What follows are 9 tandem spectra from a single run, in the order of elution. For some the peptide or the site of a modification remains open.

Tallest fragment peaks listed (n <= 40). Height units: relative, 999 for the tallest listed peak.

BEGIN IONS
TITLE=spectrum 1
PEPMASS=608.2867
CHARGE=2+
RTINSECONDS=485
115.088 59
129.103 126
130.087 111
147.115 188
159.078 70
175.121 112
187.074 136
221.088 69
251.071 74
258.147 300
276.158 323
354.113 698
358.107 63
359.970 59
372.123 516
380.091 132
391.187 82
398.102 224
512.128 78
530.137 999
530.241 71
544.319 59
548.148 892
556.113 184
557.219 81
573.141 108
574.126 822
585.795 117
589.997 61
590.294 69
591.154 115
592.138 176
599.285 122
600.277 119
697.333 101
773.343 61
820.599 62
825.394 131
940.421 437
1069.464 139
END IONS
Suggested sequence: not identified

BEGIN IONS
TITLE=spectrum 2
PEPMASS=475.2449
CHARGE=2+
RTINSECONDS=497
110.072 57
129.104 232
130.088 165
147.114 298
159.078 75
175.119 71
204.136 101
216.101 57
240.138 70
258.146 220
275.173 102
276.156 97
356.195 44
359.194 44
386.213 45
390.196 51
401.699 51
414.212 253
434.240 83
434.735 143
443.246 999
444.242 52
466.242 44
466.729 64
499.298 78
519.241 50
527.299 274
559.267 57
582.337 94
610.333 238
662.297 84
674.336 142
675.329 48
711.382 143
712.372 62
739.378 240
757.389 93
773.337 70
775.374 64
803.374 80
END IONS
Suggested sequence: RQELM[+15.9949]EK, 98%
Assignments:
443.246 → p-CH4SO++
147.114 → y1
527.299 → b4
414.212 → b3
739.378 → b6-CH4SO
610.333 → b5-CH4SO
129.104 → y1-H2O
258.146 → y2-H2O
130.088 → y1-NH3
674.336 → b5
276.156 → y2
803.374 → b6
466.729 → p-NH3++
775.374 → y6-H2O
386.213 → a3
466.242 → p-H2O++
359.194 → y3-CH4SO

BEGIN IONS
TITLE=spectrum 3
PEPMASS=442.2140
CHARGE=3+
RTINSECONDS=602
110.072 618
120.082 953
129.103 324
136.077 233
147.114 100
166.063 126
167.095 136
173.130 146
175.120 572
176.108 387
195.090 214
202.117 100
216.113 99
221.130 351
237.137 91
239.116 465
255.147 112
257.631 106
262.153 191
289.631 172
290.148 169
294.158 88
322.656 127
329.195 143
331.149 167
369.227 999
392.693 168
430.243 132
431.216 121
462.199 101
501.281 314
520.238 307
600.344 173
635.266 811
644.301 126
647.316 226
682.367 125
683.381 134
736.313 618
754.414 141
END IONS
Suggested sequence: HGVHM[+15.9949]M[+15.9949]VATPGR, 99%
Assignments:
110.072 → imm(H)
175.120 → y1
501.281 → y5
195.090 → b2
600.344 → y6
289.631 → b5++
329.195 → y3
167.095 → a2
430.243 → y4
431.216 → b4
216.113 → b4++
294.158 → b3

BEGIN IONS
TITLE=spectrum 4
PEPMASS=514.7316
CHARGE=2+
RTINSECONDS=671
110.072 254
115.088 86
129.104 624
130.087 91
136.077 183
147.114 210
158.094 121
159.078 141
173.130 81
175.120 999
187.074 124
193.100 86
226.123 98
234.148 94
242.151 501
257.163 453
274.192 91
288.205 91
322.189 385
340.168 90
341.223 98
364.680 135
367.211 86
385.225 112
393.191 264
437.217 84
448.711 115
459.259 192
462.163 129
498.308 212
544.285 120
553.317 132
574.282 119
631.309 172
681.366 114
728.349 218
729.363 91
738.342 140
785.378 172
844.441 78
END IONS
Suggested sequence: GGEGPGHDFR, 99%
Assignments:
175.120 → y1
322.189 → y2
393.191 → y7++
110.072 → imm(H)
728.349 → y6
785.378 → y7
364.680 → y6++
158.094 → y1-NH3
574.282 → y4
448.711 → y8-H2O++
437.217 → y3

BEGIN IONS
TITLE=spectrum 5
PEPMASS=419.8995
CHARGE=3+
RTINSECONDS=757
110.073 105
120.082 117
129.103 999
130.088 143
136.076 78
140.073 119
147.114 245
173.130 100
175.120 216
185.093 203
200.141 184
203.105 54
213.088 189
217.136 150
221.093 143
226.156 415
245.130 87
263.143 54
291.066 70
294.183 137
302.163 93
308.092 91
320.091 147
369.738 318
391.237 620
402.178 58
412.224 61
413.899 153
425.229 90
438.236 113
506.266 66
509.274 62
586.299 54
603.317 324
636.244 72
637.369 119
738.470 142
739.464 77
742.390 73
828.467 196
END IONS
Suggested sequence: ETAKPKPDPFK, 99%
Assignments:
129.103 → y1-H2O
391.237 → y3
603.317 → y5
147.114 → y1
828.467 → y7
213.088 → b2-H2O
413.899 → p-H2O+++
130.088 → y1-NH3
294.183 → y2
637.369 → b6-H2O
120.082 → imm(F)
438.236 → int(PKPD)
302.163 → y5++
425.229 → b8-H2O++
506.266 → y4
509.274 → b5-H2O
412.224 → b4-H2O
203.105 → a2

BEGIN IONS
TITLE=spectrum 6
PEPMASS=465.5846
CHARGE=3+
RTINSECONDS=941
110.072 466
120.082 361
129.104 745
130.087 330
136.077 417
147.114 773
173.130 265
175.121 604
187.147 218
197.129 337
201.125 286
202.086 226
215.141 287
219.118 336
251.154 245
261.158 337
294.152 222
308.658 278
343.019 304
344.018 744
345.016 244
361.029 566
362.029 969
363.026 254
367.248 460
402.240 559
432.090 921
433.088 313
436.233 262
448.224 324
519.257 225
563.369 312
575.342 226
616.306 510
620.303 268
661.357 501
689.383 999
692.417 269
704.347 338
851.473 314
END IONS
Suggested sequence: RPLPVESPDTQR, 99%
Assignments:
175.121 → y1
616.306 → y5
367.248 → b3
563.369 → b5
308.658 → y5++
692.417 → b6
519.257 → y4

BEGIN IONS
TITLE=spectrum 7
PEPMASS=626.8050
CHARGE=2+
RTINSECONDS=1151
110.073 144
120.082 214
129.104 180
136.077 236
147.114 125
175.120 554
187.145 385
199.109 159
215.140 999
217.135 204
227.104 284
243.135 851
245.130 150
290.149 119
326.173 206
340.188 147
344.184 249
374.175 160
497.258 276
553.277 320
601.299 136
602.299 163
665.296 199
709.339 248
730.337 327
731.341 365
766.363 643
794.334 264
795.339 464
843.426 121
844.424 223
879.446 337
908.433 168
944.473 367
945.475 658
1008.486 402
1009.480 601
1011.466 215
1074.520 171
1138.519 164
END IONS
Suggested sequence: FPELGPDGHQR, 99%
Assignments:
766.363 → y7
175.120 → y1
1008.486 → y9
879.446 → y8
553.277 → y10++
497.258 → y4
709.339 → y6
120.082 → imm(F)
217.135 → a2
374.175 → b3
245.130 → b2
340.188 → int(PEL)
110.073 → imm(H)

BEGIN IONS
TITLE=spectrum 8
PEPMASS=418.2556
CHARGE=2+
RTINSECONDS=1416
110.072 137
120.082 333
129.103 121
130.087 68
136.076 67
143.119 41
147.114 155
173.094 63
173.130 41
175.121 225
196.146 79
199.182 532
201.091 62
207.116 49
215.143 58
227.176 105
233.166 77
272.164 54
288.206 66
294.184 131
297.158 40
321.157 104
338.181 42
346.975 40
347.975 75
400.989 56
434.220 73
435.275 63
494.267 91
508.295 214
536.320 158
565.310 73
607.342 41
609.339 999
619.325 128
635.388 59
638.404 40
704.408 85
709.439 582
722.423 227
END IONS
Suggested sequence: LLTGLYR, 85%
Assignments:
609.339 → y5
199.182 → a2
722.423 → y6
175.121 → y1
508.295 → y4
227.176 → b2
321.157 → y2-NH3
704.408 → y6-H2O
136.076 → imm(Y)
272.164 → int(LTG)
338.181 → y2

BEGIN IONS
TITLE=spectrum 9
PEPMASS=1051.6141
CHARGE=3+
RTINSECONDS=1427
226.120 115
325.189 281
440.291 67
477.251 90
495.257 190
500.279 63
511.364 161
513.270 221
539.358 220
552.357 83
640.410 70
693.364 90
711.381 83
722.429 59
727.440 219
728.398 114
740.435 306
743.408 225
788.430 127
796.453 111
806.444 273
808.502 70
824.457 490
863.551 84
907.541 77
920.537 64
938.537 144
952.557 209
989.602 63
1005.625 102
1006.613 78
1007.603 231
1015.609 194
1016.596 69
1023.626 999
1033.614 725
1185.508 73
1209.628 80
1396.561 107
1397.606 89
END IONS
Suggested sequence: no peptide assigned

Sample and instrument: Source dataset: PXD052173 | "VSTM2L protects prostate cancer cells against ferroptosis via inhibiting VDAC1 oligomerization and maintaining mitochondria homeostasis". Species sampled: Homo sapiens. Conditions of this sample: strain: LNCaP; material: cells; health: prostate cancer; genotype: overexpression of 3xFlag-VSTM2L; treatment: anti-Flag pull-down of VSTM2L; extract: anti-Flag immunoprecipitate, gel bands. enzyme=trypsin. Instrument and fragmentation method: Q Exactive HF, HCD.